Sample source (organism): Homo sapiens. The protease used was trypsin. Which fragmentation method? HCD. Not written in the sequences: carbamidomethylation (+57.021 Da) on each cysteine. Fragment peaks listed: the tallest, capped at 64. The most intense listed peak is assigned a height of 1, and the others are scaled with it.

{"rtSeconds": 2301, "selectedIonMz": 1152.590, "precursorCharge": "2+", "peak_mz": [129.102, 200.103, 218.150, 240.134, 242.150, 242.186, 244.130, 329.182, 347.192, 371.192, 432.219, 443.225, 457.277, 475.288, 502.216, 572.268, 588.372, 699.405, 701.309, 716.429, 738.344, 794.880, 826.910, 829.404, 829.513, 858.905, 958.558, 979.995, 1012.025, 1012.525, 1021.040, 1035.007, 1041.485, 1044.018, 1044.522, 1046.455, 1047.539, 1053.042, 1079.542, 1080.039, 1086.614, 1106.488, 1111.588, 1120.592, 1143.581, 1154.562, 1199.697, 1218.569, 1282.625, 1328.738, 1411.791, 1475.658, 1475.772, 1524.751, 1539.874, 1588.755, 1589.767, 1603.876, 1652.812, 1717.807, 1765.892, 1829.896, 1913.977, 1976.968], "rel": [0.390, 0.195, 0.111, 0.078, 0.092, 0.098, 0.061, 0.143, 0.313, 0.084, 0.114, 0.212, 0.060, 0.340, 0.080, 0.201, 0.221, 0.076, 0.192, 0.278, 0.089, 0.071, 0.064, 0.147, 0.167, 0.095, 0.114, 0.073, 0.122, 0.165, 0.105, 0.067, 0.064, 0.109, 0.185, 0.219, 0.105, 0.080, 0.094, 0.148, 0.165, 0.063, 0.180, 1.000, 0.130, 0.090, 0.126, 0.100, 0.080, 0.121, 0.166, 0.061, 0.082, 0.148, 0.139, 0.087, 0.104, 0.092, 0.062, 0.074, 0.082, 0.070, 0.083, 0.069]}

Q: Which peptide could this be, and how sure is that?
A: AQKDEEKM(ox)EIQEIQLKEAK - 0.99

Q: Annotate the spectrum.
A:
- p-CH4SO^2+, 1120.59
- y1-H2O, 129.10
- y4, 475.29
- y3, 347.19
- y6, 716.43
- y5, 588.37
- b4, 443.23
- b5, 572.27
- b2, 200.10
- b6, 701.31
- y17-NH3^2+, 1044.52
- y7, 829.51
- y9, 1086.61
- b13-CH4SO, 1524.75
- b18^2+ iso1, 1080.04
- b7, 829.40
- y3-H2O, 329.18
- y13-CH4SO, 1539.87
- p-H2O^2+, 1143.58
- y10, 1199.70
- y11, 1328.74
- y8, 958.56
- y2, 218.15
- b17^2+, 1044.02
- y17-CH4SO^2+, 1021.04
- b13 iso1, 1589.77
- b10, 1218.57
- int. LK, 242.19
- b14^2+, 858.91
- b18^2+, 1079.54
- int. IQ, 242.15
- y13, 1603.88
- b10-CH4SO, 1154.56
- b12^2+, 738.34
- b13, 1588.76
- int. EIQ, 371.19
- b15-CH4SO, 1765.89
- y12, 1475.77
- y17^2+, 1053.04
- int. KDEE, 502.22
- b11-CH4SO, 1282.63
- y6-NH3, 699.41
- y16-H2O^2+, 980.00
- b13^2+, 794.88
- b15, 1829.90
- y16, 1976.97
- b17-H2O^2+, 1035.01
- b9-CH4SO, 1041.49
- b14-CH4SO, 1652.81
- int. KD, 244.13
- b12, 1475.66
- y4-H2O, 457.28